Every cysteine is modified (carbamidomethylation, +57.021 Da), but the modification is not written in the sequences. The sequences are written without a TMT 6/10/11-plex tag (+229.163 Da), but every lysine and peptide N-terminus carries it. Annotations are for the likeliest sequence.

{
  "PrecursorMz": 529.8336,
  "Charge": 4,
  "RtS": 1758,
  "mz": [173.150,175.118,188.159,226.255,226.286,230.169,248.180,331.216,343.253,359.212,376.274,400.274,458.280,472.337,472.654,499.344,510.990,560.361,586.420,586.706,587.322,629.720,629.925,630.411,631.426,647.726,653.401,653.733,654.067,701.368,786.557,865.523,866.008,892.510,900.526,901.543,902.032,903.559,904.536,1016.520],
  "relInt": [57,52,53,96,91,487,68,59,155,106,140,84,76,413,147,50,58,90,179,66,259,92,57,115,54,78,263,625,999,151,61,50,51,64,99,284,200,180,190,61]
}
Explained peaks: intact tag at 230.17, a1 at 331.22, b1 at 359.21, y1 at 376.27, b2 at 458.28, y4++ at 472.34, y6+++ at 472.65, y7+++ at 510.99, y9+++ at 586.71, b6++ at 587.32, b4 at 701.37
Top hit: EVQDKDKPLK (very high, 99%)
Modifications: only the fixed ones
Chemical formula: C84[13C]16H170N18[15N]4O26
Error: -1.0 ppm
Explained intensity: 30%
Bonds covered: 6 of 9
From protein: Nipped-B-like protein (NIPBL, Q6KC79)
Residues: 494-503
Stretches of unproven order: K5-D6, K7-L9

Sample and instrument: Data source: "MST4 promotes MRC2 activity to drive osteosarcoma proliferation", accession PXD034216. Organism(s): Homo sapiens. Sample details: strain: SaOS-2; material: osteosarcoma cells; tmt mix: MST4 overexpression and empty vector control, three replicates each. The sample was digested using trypsin. Fragment spectra were generated by HCD and measured on Orbitrap Fusion.